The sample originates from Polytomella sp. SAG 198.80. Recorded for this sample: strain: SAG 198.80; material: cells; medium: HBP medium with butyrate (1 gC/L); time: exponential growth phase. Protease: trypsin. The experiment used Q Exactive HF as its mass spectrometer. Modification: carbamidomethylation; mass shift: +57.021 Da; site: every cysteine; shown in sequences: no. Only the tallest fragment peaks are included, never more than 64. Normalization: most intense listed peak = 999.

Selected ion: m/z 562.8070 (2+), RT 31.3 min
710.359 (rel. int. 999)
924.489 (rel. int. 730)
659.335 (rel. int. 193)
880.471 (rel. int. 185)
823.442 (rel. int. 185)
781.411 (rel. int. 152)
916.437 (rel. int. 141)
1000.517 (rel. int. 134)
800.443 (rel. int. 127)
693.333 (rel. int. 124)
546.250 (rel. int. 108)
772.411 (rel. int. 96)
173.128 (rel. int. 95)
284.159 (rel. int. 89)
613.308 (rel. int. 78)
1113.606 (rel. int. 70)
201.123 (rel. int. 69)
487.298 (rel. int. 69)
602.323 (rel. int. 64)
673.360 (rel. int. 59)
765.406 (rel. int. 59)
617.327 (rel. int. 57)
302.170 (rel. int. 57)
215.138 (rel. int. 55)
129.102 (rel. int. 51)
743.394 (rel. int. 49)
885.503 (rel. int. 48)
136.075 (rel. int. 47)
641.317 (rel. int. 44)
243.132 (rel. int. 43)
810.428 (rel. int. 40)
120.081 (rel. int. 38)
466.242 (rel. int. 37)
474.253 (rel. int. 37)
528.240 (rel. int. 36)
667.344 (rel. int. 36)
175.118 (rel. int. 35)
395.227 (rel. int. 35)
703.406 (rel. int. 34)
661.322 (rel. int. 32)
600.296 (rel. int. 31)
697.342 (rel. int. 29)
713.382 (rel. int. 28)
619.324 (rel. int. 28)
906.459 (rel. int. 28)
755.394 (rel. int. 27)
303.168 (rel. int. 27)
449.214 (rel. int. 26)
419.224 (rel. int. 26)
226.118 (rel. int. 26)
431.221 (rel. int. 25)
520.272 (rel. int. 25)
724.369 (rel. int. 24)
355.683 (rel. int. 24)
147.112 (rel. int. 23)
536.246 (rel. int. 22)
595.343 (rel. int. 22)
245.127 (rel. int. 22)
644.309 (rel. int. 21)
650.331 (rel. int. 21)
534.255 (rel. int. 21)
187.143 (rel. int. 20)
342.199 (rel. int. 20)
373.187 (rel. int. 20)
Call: TVTIPFYQR (99%)
Monoisotopic mass: 1123.6026 Da | Mass error: -2.8 ppm | Share of listed intensity explained: 53% | Backbone bonds with an ion: 6 of 8 | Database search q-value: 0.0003
Ions assigned:
710.36 → y5
924.49 → y7
823.44 → y6
693.33 → y5-17
173.13 → a2
284.16 → b3-18
613.31 → y4
201.12 → b2
302.17 → b3
215.14 → internal TI
136.08 → imm(Y)
120.08 → imm(F)
466.24 → y3
175.12 → y1
449.21 → y3-17
355.68 → y5(2+)
536.25 → internal PFYQ
245.13 → internal PF
187.14 → internal TI-28